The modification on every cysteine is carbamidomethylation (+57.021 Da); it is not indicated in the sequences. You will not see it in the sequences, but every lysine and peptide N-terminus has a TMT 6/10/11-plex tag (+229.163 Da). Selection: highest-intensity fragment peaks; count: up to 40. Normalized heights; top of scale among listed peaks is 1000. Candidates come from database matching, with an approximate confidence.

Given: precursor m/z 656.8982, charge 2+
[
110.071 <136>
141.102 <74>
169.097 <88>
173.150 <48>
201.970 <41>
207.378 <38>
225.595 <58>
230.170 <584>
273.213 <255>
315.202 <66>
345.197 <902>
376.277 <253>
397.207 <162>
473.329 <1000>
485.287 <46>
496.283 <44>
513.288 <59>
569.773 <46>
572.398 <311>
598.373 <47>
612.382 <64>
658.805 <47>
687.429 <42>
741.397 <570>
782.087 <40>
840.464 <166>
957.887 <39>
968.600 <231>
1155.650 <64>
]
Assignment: DPALDVPK
Probability correct: 0.99
Lower-ranked matches: none found
Modifications: only the fixed ones; Calculated monoisotopic mass: 1311.7804 Da; Backbone bonds with an ion: 6 of 7; Residues whose order the peaks leave open: P2-A3
Ion assignments:
376.277 y1+
473.329 y2+
572.398 y3+
687.429 y4+
968.600 y7+
345.197 b1+
513.288 b3+
741.397 b5+
840.464 b6+
141.102 internal PA-CO
169.097 internal PA
397.207 internal PALD
230.170 intact tag

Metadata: The sample was taken from Homo sapiens. The sample: material: lysate mix of HEK293, K-562, HepG2 cells and placenta; method: kinobeads pull-down, TMT labelled. Enzyme used for proteolysis: trypsin.